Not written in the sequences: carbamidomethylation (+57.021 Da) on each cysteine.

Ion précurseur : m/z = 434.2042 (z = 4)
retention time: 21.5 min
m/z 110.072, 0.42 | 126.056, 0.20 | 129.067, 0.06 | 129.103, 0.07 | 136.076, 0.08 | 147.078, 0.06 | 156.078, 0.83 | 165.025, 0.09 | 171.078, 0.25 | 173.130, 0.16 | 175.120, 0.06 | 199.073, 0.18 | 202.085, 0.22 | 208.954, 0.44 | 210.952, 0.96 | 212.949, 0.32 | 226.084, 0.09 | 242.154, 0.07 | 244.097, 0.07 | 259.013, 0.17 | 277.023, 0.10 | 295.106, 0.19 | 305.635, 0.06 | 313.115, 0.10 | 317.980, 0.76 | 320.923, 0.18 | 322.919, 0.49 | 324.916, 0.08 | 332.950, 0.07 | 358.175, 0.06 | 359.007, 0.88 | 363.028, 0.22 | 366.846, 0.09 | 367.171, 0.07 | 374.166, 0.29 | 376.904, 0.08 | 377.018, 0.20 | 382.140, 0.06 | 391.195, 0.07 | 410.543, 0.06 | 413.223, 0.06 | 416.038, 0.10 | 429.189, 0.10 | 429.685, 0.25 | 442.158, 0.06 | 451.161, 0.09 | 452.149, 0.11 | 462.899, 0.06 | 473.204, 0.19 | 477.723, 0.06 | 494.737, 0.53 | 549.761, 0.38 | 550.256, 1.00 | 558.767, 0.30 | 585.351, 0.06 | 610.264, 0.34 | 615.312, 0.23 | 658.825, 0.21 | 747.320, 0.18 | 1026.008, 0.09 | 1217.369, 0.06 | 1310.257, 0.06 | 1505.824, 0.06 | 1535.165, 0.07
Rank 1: ESNSSLQLQHHDTTH (almost certain)
PTMs: none; Molecular formula: C70H108N24O28; Monoisotopic mass: 1732.7765 Da; Precursor error: +6.5 ppm; Intensity explained: 45%; Protein match: BTB/POZ domain-containing protein KCTD3 (KCTD3, Q9Y597); Location: 625-639; Protein's organism: Homo sapiens; Observed mass: 1732.788 Da; Order not fixed by the main ion series: E1-S4, L8-Q9
Fragment annotation:
- 110.072: immonium H
- 129.067: y2 2+
- 156.078: y1
- 199.073: b2-H2O
- 202.085: int(SN)
- 242.154: int(LQ)
- 305.635: y5 2+
- 313.115: b3-H2O
- 358.175: y3
- 374.166: y6 2+
- 410.543: y10 3+
- 429.189: y7-H2O 2+
- 429.685: y7-NH3 2+
- 473.204: y4
- 494.737: y8 2+
- 549.761: y9-H2O 2+
- 550.256: y9-NH3 2+
- 558.767: y9 2+
- 610.264: y5
- 615.312: y10 2+
- 658.825: y11 2+
- 747.320: y6

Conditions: The origin of the sample is Homo sapiens. Dissociation method: HCD.